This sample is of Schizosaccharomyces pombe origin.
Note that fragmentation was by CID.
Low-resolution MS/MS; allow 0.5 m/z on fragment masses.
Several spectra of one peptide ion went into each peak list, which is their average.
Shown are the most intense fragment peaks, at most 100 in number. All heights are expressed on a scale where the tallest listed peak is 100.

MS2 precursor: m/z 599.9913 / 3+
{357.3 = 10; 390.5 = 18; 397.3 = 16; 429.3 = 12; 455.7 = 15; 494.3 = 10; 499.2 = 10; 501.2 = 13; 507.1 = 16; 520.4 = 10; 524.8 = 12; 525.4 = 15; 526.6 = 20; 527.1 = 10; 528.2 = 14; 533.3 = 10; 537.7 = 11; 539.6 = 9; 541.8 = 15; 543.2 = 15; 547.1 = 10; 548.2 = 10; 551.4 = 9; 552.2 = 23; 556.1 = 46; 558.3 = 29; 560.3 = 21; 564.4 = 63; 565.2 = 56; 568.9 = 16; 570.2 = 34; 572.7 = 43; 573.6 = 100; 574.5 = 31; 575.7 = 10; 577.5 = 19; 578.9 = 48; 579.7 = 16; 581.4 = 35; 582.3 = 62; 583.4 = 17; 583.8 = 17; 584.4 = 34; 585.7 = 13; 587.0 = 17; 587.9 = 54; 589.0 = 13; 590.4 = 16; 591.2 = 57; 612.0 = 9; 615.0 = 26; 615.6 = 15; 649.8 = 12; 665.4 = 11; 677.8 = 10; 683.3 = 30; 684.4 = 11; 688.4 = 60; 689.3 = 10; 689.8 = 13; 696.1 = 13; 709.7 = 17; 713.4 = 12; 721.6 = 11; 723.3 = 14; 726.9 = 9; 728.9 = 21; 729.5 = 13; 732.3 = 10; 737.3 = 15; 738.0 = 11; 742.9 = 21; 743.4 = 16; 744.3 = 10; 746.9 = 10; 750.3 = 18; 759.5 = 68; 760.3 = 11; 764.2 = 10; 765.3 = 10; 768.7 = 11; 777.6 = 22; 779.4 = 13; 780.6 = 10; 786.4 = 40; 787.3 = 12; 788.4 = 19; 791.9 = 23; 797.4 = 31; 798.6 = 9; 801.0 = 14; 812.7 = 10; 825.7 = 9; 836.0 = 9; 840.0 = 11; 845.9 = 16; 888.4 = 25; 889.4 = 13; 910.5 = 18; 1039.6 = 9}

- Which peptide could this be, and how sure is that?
  LIETILNLEADPNSQK (99%)

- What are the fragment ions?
  501.2  y9^2+
520.4  b9^2+
556.1  b10^2+
558.3  y10^2+
570.2  b5
615.0  y11^2+
683.3  b6
684.4  b6 isotope
688.4  y6
689.3  y6 isotope
759.5  y7
786.4  y14^2+
797.4  b7
798.6  b7 isotope
888.4  y8
889.4  y8 isotope
910.5  b8
1039.6  b9

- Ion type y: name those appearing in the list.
  y6, y7, y8, y9, y10, y11 and y14.